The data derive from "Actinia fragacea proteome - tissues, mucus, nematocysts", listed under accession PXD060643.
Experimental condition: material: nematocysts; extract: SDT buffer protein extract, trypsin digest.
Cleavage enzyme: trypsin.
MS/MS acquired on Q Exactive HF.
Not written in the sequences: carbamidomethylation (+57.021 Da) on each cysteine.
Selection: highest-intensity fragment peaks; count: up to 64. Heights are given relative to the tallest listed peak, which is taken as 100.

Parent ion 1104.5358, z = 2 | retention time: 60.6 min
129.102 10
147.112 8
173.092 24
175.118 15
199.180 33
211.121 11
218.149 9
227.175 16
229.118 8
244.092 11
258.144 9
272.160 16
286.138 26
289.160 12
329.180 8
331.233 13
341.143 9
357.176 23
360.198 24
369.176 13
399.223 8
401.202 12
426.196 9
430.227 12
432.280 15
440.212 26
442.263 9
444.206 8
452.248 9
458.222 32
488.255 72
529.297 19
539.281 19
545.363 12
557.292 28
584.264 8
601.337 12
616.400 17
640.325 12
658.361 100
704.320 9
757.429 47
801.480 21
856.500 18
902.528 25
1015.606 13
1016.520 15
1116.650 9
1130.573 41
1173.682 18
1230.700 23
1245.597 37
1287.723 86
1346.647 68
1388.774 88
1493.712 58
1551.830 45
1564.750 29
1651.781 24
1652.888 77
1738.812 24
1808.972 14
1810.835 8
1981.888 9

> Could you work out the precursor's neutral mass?
M = (m/z − 1.00728) × 2 = 2207.057 Da.

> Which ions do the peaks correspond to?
{"175.118": "y(1) +R", "289.160": "y(2) +N", "360.198": "y(3) +A", "488.255": "y(4) +Q", "601.337": "y(5) +I", "658.361": "y(6) +G", "757.429": "y(7) +V", "856.500": "y(8) +V", "1016.520": "y(9) +C", "1130.573": "y(10) +N", "1245.597": "y(11) +D", "1346.647": "y(12) +T", "1493.712": "y(13) +F", "1564.750": "y(14) +A", "1651.781": "y(15) +S", "1738.812": "y(16) +S", "1981.888": "y(19) +GDA", "227.175": "b(2) +LI", "399.223": "b(4) +GD", "557.292": "b(6) +AS", "452.248": "b(5)-H2O", "539.281": "b(6)-H2O", "199.180": "a(2)", "529.297": "a(6)", "244.092": "GDA internal", "286.138": "IGD internal", "357.176": "IGDA internal"}

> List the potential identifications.
LIGDASSAFTDNCVVGIQANR
Match probability: 0.99
Other possibilities: n/a

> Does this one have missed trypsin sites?
No missed sites.